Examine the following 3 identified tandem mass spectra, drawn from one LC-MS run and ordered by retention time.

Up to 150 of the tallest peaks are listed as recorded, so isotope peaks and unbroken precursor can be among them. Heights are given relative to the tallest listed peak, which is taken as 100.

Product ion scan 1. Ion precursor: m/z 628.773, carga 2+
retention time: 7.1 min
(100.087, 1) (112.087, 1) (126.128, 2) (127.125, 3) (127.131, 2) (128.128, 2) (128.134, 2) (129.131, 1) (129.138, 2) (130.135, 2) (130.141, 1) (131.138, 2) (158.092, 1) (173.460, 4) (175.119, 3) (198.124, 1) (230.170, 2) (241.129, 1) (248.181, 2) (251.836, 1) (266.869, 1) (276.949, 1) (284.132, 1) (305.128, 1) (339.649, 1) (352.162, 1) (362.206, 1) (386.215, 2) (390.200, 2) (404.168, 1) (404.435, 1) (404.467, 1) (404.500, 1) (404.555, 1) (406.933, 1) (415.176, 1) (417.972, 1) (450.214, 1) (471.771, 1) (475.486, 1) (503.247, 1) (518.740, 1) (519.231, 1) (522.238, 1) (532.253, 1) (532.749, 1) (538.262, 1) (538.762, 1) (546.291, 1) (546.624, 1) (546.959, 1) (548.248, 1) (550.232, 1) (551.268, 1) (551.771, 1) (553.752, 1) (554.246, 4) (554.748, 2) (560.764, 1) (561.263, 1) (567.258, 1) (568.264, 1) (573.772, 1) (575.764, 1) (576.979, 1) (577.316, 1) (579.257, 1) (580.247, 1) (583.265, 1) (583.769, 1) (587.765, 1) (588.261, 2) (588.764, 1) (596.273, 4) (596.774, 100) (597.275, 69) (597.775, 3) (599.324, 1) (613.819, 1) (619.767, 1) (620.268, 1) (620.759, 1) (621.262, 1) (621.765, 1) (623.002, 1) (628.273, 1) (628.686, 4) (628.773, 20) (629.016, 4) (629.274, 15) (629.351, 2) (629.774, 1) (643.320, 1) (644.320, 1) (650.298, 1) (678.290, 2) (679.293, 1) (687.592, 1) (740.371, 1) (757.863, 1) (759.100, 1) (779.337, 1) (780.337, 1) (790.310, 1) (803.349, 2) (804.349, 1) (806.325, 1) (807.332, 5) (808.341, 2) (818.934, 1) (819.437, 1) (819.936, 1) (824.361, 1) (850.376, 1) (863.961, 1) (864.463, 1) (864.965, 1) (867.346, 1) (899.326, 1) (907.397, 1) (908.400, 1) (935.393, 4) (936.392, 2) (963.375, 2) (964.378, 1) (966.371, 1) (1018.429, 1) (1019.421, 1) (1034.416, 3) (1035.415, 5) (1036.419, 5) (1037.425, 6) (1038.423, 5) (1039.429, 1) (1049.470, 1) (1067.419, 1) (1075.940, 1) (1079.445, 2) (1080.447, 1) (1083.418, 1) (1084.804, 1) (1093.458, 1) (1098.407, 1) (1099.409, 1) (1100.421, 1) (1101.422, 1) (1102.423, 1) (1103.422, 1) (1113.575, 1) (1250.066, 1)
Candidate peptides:
1) (tmt)-C(cam)C(cam)QEQM(ox)R | 0.90
Bond coverage: 6 of 6 | Taxon: Homo sapiens
Peak identities: immonium R-NH3 112.09 | tag reporter 126.13 | tag reporter 127.13 | tag reporter 127.13 | tag reporter 128.13 | tag reporter 128.13 | tag reporter 129.13 | tag reporter 129.14 | tag reporter 130.14 | tag reporter 130.14 | tag reporter 131.14 | y(1)-NH3 158.09 | y(1) 175.12 | cleaved tag 230.17 | y(2)-NH3 305.13 | a(1) 362.21 | y(3)-CH4SO 386.22 | b(1) 390.20 | y(3) 450.21 | a(2) 522.24 | b(2) 550.23 | y(4) 579.26 | precursor-CH4SO++ 596.77 | precursor-CH4SO++ isotope 597.28 | precursor-CH4SO++ 2nd isotope 597.78 | precursor-H2O++ 619.77 | precursor-H2O++ isotope 620.27 | precursor++ 628.77 | precursor++ isotope 629.27 | precursor++ 2nd isotope 629.77 | y(5)-CH4SO 643.32 | y(5)-CH4SO isotope 644.32 | a(3) 650.30 | b(3) 678.29 | b(3) isotope 679.29 | a(4) 779.34 | a(4) isotope 780.34 | b(4)-NH3 790.31 | y(6)-CH4SO 803.35 | y(6)-CH4SO isotope 804.35 | b(4) 807.33 | b(4) isotope 808.34 | y(6) 867.35 | a(5) 907.40 | a(5) isotope 908.40 | b(5) 935.39 | b(5) isotope 936.39 | b(6)-CH4SO 1018.43

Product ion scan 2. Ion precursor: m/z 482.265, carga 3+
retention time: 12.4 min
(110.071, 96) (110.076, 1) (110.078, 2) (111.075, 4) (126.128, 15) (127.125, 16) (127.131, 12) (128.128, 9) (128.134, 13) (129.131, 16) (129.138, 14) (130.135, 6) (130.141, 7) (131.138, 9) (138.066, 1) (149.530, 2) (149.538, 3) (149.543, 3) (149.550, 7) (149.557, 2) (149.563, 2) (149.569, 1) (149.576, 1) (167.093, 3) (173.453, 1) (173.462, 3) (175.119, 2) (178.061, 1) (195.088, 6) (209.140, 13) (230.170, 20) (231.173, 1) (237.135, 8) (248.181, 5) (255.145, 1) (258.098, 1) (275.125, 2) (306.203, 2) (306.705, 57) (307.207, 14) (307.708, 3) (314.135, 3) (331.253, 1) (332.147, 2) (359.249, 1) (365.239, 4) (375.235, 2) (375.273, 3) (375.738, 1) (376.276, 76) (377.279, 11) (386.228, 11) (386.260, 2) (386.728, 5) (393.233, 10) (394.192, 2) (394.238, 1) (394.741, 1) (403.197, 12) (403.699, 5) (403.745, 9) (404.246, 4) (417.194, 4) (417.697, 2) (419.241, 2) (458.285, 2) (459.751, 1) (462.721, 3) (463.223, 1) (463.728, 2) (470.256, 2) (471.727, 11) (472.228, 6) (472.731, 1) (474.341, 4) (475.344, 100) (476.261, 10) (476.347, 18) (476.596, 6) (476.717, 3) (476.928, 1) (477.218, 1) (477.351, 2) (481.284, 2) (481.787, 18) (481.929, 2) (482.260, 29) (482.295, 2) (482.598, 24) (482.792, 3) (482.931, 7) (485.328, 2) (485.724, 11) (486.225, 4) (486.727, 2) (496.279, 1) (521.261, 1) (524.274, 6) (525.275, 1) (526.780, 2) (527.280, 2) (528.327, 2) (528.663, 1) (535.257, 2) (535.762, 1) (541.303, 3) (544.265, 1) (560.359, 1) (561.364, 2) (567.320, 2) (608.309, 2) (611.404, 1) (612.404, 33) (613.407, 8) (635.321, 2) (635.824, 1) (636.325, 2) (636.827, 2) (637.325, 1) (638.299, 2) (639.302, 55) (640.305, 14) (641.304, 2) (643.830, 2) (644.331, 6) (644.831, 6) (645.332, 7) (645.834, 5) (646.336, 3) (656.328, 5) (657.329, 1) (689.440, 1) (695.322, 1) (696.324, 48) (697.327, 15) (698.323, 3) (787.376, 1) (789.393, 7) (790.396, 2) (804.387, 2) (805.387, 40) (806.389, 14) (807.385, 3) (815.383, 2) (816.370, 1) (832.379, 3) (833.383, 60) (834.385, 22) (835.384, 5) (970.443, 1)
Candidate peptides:
1) (tmt)-YMDGHHVK(tmt) | 0.99
Bond coverage: 7 of 7 | Taxon: Homo sapiens
Peak identities: immonium H 110.07 | immonium H isotope 111.08 | tag reporter 126.13 | tag reporter 127.13 | tag reporter 127.13 | tag reporter 128.13 | tag reporter 128.13 | tag reporter 129.13 | tag reporter 129.14 | tag reporter 130.14 | tag reporter 130.14 | tag reporter 131.14 | int. GH-CO 167.09 | int. GH 195.09 | int. HV-CO 209.14 | cleaved tag 230.17 | cleaved tag isotope 231.17 | int. HV 237.14 | int. HH 275.13 | y(3)++ 306.71 | y(3)++ isotope 307.21 | y(3)++ 2nd isotope 307.71 | int. GHH 332.15 | y(1)-NH3 359.25 | a(1) 365.24 | y(4)++ 375.24 | y(4)++ isotope 375.74 | y(1) 376.28 | y(1) isotope 377.28 | b(1) 393.23 | b(1) isotope 394.24 | y(5)++ 403.75 | y(5)++ isotope 404.25 | b(5)++ 417.19 | b(5)++ isotope 417.70 | y(2) 475.34 | precursor-H2O+++ 476.26 | y(2) isotope 476.35 | precursor-H2O+++ isotope 476.60 | b(6)-H2O++ 476.72 | precursor-H2O+++ 2nd isotope 476.93 | b(6)-H2O++ isotope 477.22 | b(6)++ 485.72 | b(6)++ isotope 486.23 | b(6)++ 2nd isotope 486.73 | a(2) 496.28 | b(2) 524.27 | b(2) isotope 525.28 | y(7)++ 526.78 | y(7)++ isotope 527.28 | b(7)++ 535.26 | b(7)++ isotope 535.76 | y(3) 612.40 | y(3) isotope 613.41 | b(3) 639.30 | b(3) isotope 640.31 | b(3) 2nd isotope 641.30 | b(4) 696.32 | b(4) isotope 697.33 | a(5) 805.39 | a(5) isotope 806.39 | b(5) 833.38 | b(5) isotope 834.39 | b(5) 2nd isotope 835.38 | b(6) 970.44

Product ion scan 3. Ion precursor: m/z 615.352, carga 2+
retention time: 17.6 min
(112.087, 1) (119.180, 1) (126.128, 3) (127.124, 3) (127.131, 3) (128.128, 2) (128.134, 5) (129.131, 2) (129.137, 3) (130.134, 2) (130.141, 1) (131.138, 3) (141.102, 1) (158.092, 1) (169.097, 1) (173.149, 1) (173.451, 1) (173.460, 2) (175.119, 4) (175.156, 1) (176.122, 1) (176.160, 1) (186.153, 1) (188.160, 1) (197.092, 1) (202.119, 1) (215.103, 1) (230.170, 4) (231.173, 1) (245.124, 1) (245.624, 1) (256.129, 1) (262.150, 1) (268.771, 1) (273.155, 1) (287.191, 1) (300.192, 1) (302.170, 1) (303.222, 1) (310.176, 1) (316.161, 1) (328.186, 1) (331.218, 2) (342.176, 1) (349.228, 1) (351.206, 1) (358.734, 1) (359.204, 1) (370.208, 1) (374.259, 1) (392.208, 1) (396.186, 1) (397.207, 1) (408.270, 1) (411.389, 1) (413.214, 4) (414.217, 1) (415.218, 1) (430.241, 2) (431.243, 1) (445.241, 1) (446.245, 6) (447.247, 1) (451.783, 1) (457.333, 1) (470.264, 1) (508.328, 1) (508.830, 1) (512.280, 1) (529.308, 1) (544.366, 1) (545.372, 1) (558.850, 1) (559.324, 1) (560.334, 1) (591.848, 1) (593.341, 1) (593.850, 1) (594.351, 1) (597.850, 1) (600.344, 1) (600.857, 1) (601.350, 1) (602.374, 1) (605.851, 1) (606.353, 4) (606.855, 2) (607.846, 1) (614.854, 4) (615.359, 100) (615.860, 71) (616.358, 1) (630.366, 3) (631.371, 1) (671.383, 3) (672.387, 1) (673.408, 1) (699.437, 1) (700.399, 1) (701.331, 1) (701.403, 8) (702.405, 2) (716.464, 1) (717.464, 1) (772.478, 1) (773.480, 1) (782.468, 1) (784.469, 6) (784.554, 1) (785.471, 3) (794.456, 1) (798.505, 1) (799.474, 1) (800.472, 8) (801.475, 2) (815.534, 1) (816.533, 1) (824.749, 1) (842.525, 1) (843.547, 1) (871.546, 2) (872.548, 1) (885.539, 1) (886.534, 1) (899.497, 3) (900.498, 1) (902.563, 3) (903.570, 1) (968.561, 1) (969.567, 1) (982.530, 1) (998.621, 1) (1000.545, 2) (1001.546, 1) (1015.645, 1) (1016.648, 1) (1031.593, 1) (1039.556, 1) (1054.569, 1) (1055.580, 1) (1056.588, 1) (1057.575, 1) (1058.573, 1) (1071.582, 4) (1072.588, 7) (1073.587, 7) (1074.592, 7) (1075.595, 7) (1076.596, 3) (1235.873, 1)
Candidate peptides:
1) (tmt)-TDLAAVPASR | 0.90
Bond coverage: 8 of 9 | Taxon: Homo sapiens
Peak identities: immonium R-NH3 112.09 | tag reporter 126.13 | tag reporter 127.12 | tag reporter 127.13 | tag reporter 128.13 | tag reporter 128.13 | tag reporter 129.13 | tag reporter 129.14 | tag reporter 130.13 | tag reporter 130.14 | tag reporter 131.14 | int. PA-CO 141.10 | y(1)-NH3 158.09 | int. PA 169.10 | y(1) 175.12 | y(1) isotope 176.12 | cleaved tag 230.17 | cleaved tag isotope 231.17 | y(2)-NH3 245.12 | int. PAS 256.13 | y(2) 262.15 | a(1) 303.22 | y(3)-NH3 316.16 | b(1) 331.22 | y(4)-NH3 413.21 | y(4)-NH3 isotope 414.22 | y(4)-NH3 2nd isotope 415.22 | y(4) 430.24 | y(4) isotope 431.24 | b(2) 446.25 | b(2) isotope 447.25 | y(5)-NH3 512.28 | y(5) 529.31 | b(3) 559.32 | y(6) 600.34 | y(6) isotope 601.35 | a(4) 602.37 | precursor-H2O++ 606.35 | precursor-H2O++ isotope 606.86 | precursor++ 615.36 | precursor++ isotope 615.86 | precursor++ 2nd isotope 616.36 | b(4) 630.37 | b(4) isotope 631.37 | y(7) 671.38 | y(7) isotope 672.39 | a(5) 673.41 | b(5) 701.40 | b(5) isotope 702.41 | a(6) 772.48 | a(6) isotope 773.48 | b(6)-H2O 782.47 | y(8) 784.47 | y(8) isotope 785.47 | b(6) 800.47 | b(6) isotope 801.48 | y(9) 899.50 | y(9) isotope 900.50 | b(8) 968.56 | b(8) isotope 969.57

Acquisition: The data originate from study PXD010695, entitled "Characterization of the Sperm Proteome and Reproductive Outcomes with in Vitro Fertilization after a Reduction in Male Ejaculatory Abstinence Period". The origin of the sample is Homo sapiens. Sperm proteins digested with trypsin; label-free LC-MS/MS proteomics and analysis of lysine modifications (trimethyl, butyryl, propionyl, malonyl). Sample details: material: sperm from semen; clinical group: normal. The digestion used trypsin. Spectra were recorded on Orbitrap Fusion using HCD fragmentation.